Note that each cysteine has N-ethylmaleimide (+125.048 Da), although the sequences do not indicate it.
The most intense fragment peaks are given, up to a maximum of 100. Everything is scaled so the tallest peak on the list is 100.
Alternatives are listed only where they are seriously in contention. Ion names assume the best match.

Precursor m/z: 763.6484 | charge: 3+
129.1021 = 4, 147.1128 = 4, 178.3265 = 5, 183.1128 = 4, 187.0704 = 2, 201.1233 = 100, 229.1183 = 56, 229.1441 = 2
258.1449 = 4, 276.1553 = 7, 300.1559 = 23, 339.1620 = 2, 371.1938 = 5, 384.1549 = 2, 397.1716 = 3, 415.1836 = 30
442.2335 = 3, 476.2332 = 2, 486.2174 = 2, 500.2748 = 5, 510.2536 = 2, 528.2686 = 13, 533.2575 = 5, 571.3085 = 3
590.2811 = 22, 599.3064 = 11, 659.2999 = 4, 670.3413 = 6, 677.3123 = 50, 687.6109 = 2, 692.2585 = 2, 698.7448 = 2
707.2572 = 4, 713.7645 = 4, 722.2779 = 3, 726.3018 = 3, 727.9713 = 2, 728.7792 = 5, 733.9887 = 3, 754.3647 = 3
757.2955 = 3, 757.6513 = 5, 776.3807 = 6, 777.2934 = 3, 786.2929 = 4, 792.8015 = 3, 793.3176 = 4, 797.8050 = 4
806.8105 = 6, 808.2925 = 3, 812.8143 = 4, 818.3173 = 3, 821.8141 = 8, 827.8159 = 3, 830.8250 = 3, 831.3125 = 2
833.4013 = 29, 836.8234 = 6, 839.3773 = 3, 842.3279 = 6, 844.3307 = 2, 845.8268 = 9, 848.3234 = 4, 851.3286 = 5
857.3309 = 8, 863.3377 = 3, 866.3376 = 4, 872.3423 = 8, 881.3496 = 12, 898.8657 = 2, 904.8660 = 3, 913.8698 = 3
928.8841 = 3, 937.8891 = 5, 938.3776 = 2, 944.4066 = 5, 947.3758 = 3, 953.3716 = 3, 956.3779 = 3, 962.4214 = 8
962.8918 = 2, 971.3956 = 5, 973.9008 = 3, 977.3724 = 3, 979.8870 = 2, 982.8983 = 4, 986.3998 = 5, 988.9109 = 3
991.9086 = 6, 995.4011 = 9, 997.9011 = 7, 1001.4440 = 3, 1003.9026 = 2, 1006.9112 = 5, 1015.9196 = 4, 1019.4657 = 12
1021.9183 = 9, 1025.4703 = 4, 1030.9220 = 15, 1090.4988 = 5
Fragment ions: -
Assignment: no peptide assigned
Observed mass: 2287.923 Da

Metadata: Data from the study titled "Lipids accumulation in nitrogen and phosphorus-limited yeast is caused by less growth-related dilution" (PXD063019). Species in the dataset: Yarrowia lipolytica and Rhodotorula toruloides. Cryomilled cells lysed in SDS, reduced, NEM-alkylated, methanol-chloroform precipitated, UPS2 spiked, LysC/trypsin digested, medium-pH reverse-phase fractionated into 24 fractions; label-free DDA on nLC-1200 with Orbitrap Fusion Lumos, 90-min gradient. The sample: strain: IFO0880; material: cells; method: label-free data-dependent acquisition, Orbitrap Fusion Lumos. Digestion: trypsin. Fragmentation used: HCD.